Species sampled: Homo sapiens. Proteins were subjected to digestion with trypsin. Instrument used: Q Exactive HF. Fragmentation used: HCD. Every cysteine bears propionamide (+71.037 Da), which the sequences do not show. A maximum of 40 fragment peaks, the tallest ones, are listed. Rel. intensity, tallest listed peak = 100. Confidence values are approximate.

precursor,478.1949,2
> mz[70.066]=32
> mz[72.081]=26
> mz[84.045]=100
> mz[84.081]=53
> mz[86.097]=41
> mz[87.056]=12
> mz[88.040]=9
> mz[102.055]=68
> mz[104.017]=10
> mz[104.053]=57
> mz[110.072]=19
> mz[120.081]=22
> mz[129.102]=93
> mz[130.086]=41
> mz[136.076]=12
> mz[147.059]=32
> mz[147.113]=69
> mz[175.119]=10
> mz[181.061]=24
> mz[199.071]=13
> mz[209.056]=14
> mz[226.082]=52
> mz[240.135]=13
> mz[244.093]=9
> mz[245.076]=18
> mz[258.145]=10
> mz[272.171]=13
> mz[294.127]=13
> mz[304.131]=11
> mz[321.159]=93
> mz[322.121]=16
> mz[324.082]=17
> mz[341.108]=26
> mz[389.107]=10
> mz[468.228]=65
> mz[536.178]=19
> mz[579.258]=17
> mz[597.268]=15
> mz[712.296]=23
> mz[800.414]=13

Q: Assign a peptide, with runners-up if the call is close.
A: ENDEFCK
How sure: very high, 99%

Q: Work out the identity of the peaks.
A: 84.045 (imm. E-H2O), 84.081 (imm. K-NH3), 87.056 (imm. N), 88.040 (imm. D), 102.055 (a_1), 120.081 (imm. F), 129.102 (y_1-H2O), 130.086 (y_1-NH3), 147.113 (y_1), 226.082 (b_2-H2O), 244.093 (b_2), 245.076 (int. DE), 294.127 (int. FC-CO), 304.131 (y_2-NH3), 321.159 (y_2), 322.121 (int. FC), 341.108 (b_3-H2O), 468.228 (y_3), 579.258 (y_4-H2O), 597.268 (y_4), 712.296 (y_5)

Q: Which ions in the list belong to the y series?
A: y1, y2, y3, y4 and y5.